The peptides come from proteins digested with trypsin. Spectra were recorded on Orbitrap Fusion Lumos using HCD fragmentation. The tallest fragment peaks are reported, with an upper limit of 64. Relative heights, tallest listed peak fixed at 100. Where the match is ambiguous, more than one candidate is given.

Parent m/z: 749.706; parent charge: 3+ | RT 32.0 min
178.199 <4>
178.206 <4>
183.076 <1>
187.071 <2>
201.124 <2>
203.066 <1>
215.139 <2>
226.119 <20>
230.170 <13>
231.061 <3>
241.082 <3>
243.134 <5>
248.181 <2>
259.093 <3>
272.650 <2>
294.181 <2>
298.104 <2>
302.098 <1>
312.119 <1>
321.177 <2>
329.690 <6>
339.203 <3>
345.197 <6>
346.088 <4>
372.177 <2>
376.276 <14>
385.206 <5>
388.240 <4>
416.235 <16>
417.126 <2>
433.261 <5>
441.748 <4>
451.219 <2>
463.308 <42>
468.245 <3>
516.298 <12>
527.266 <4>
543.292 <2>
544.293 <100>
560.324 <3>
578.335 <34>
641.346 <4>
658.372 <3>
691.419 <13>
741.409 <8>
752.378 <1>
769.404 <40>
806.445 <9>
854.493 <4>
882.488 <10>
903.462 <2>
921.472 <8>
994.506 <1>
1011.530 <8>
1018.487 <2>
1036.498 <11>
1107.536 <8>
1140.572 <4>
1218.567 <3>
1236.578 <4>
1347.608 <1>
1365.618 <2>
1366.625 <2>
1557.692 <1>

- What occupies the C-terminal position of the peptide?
  That is lysine (K).

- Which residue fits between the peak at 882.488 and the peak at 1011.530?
  The difference is 129.042, which corresponds to glutamate (E), residue mass 129.043.

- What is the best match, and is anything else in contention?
  * [+229.1629]-DAQPQLEEADDDLDSK[+229.1629] (confident, 99%)

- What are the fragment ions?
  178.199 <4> unassigned
178.206 <4> unassigned
183.076 <1> unassigned
187.071 <2> int. AD
201.124 <2> unassigned
203.066 <1> int. DS
215.139 <2> int. LE-CO
226.119 <20> int. QP
230.170 <13> cleaved tag
231.061 <3> int. DD
241.082 <3> int. EE-H2O
243.134 <5> int. LE
248.181 <2> unassigned
259.093 <3> int. EE
272.650 <2> unassigned
294.181 <2> unassigned
298.104 <2> unassigned
302.098 <1> int. ADD
312.119 <1> unassigned
321.177 <2> unassigned
329.690 <6> unassigned
339.203 <3> int. PQL
345.197 <6> b1
346.088 <4> int. DDD
372.177 <2> int. LEE
376.276 <14> y1
385.206 <5> unassigned
388.240 <4> a2
416.235 <16> b2
417.126 <2> int. ADDD
433.261 <5> unassigned
441.748 <4> unassigned
451.219 <2> unassigned
463.308 <42> y2
468.245 <3> int. PQLE
516.298 <12> a3
527.266 <4> b3-NH3
543.292 <2> unassigned
544.293 <100> b3
560.324 <3> y3-H2O
578.335 <34> y3
641.346 <4> b4
658.372 <3> unassigned
691.419 <13> y4
741.409 <8> a5
752.378 <1> b5-NH3
769.404 <40> b5
806.445 <9> y5
854.493 <4> a6
882.488 <10> b6
903.462 <2> y6-H2O
921.472 <8> y6
994.506 <1> b7-NH3
1011.530 <8> b7
1018.487 <2> y7-H2O
1036.498 <11> y7
1107.536 <8> y8
1140.572 <4> b8
1218.567 <3> y9-H2O
1236.578 <4> y9
1347.608 <1> y10-H2O
1365.618 <2> y10
1366.625 <2> y10 iso1
1557.692 <1> unassigned

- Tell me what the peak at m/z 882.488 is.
  The annotation at m/z 882.488 is b6, which stands for the first 6 residues (DAQPQL), charge 1+.

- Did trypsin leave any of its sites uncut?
  Zero missed sites.

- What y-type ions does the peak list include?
  y1, y2, y3, y4, y5, y6, y7, y8, y9 and y10.